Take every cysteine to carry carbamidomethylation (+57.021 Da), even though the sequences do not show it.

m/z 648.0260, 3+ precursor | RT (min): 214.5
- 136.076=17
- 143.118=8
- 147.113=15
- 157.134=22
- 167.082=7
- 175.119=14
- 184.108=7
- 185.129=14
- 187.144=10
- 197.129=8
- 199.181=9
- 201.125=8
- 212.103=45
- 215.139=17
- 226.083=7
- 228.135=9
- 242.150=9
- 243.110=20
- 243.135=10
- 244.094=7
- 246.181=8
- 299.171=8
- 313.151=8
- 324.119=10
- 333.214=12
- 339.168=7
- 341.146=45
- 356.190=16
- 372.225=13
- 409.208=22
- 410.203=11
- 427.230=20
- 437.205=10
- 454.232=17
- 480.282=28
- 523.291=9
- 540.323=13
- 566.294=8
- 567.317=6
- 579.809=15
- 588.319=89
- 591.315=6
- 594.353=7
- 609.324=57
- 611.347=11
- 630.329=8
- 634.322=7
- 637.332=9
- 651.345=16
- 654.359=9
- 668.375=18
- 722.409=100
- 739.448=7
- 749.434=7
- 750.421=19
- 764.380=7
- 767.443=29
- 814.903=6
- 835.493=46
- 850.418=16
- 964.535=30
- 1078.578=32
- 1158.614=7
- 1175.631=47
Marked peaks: 147.113: y(1), 157.134: a(2), 184.108: int PN-CO, 185.129: b(2), 197.129: int VP, 212.103: int PN, 215.139: int EL-CO, 226.083: int NE-H2O, 228.135: int LN, 242.150: int QL, 243.110: int NQ, 243.135: int EL, 244.094: int NE, 246.181: y(2), 299.171: b(3), 333.214: y(3), 341.146: int PNE, 356.190: int LNQ, 410.203: b(4)-NH3, 427.230: b(4), 454.232: int PNEL, 480.282: y(4), 523.291: b(5)-NH3, 567.317: int PNELI, 579.809: y(10)-NH3^2, 588.319: y(10)^2, 591.315: y(5)-H2O, 609.324: y(5), 611.347: b(6), 651.345: b(7)-NH3, 668.375: b(7), 722.409: y(6), 739.448: a(8), 749.434: b(8)-H2O, 750.421: b(8)-NH3, 767.443: b(8), 835.493: y(7), 964.535: y(8), 1078.578: y(9), 1158.614: y(10)-NH3, 1175.631: y(10)
First choice: ALNQLAGVPNELIEFSVK, confident, 99%
PTMs: none
Matched intensity: 79%
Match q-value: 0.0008
Precursor neutral mass: 1941.056 Da
Order not shown by the fragments: A1-L2, L5-A6

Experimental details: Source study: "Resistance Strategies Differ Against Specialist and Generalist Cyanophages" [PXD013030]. Recorded for this sample: organism: Synechococcus; treatment: cyanophage infection. The peptides come from proteins digested with trypsin. Note that the data were acquired on Q Exactive with HCD fragmentation.